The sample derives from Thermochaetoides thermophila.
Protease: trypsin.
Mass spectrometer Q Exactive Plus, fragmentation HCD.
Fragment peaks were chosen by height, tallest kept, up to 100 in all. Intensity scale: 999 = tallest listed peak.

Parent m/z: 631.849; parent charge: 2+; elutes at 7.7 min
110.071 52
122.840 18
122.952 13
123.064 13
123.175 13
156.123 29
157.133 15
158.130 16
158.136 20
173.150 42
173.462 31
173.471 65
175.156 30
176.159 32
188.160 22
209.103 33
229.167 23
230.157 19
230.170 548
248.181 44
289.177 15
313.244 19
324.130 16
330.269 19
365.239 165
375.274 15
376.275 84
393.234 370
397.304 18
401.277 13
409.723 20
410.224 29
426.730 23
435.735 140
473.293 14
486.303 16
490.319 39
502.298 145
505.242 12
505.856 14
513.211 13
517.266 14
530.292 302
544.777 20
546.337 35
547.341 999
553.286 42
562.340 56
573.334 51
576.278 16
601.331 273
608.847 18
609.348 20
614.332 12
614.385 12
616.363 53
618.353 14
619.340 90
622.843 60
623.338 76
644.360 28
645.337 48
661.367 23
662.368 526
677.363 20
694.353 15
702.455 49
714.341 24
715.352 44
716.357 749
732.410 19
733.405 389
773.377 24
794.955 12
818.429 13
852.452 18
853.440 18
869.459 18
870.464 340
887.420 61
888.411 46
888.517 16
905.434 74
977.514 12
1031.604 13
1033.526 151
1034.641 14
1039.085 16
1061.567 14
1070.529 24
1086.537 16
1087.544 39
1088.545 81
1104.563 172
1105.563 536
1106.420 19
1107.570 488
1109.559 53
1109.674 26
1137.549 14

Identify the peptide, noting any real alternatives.
(tmt)-YHAN(deam)GNK(tmt), 0.99

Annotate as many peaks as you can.
110.071: H immonium; 209.103: int(HA); 230.170: intact tag; 324.130: int(HAN(deam)); 365.239: a(1); 376.275: y(1); 393.234: b(1); 435.735: y(6)^2+; 473.293: y(2)-NH3; 490.319: y(2); 502.298: a(2); 530.292: b(2); 547.341: y(3); 573.334: a(3); 601.331: b(3); 622.843: p-H2O^2+; 623.338: p-NH3^2+; 644.360: y(4)-H2O; 645.337: y(4)-NH3; 662.368: y(4); 716.357: b(4); 733.405: y(5); 773.377: b(5); 853.440: y(6)-NH3; 870.464: y(6); 887.420: b(6)